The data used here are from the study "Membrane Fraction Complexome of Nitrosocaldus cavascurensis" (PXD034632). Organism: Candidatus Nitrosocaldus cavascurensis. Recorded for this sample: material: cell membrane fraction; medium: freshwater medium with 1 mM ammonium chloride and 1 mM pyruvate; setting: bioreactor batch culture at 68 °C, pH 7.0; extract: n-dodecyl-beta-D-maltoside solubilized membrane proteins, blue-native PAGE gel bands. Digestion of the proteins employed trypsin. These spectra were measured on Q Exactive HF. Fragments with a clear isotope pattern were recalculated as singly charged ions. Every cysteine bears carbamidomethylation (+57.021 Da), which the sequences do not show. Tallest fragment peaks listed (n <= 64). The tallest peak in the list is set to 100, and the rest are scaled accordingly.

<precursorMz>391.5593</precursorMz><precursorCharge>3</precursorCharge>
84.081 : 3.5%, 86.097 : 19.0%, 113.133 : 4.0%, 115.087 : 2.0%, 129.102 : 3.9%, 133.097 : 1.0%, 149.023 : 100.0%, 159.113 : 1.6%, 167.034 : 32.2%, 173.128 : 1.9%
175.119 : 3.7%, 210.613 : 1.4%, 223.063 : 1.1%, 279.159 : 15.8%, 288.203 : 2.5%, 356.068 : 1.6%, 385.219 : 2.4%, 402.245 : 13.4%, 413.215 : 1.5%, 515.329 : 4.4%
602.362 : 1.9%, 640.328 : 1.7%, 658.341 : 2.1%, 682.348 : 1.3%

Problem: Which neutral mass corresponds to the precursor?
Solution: Neutral mass: 1171.656 Da; formula: (m/z − 1.00728) × 3.

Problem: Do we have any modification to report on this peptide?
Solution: Nope.

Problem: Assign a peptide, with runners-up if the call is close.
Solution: LKEEASINLR
Conf.: 99%
Also possible: none in contention

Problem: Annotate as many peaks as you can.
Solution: imm. L/I (86.10) | y3 (402.25) | y4 (515.33) | y1 (175.12) | imm. K-NH3 (84.08) | y2 (288.20) | y3-NH3 (385.22) | b6 (658.34) | y5 (602.36) | b6-H2O (640.33)

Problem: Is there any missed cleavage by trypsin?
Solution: The sequence shows 1: after K2.

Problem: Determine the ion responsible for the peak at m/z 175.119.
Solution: m/z 175.119 corresponds to y1, i.e. the last residue (R), charge 1+.

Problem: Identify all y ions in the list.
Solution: y1, y2, y3, y4 and y5.